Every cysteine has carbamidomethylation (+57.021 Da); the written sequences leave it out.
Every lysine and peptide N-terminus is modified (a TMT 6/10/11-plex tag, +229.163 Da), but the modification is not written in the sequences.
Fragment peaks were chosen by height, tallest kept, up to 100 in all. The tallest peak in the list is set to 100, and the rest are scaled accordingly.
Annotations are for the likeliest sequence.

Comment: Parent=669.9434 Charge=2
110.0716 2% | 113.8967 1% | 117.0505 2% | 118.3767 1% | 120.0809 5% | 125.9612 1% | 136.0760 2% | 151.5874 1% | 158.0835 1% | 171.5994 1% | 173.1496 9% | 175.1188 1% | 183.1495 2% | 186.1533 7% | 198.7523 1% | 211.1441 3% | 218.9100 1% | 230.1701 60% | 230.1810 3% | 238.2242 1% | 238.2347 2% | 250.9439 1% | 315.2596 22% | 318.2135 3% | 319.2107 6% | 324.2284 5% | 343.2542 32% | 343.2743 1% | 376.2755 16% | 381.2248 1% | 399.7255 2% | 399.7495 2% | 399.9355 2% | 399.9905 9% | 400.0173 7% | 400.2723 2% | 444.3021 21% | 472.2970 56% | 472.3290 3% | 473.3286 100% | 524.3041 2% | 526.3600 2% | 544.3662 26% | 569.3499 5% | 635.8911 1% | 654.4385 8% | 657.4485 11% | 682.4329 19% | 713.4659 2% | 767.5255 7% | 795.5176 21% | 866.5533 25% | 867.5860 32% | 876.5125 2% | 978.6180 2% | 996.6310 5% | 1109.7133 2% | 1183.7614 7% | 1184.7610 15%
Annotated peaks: y1 (376.2755), y2 (473.3286), y3 (544.3662), y4 (657.4485), y6 (867.5860), y7 (996.6310), b1 (343.2542), b2 (472.2970), b3 (569.3499), b4 (682.4329), b5 (795.5176), b6 (866.5533), y7-H2O (978.6180), a1 (315.2596), a2 (444.3021), a4 (654.4385), a5 (767.5255), internal PL-CO (183.1495), internal PL (211.1441), internal PLL (324.2284), tag ion (230.1701)
Match: LEPLLAPK
Est. probability: 99%
Could also be: none
Modifications: only the fixed ones | Formula: C58[13C]8H113N11[15N]2O15 | Species: Rattus norvegicus | Measured neutral mass: 1337.872 Da | Order not shown by the fragments: none

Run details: Origin (species): Rattus norvegicus. Protein digestion was performed with trypsin. MS/MS on Q Exactive, fragmentation by HCD.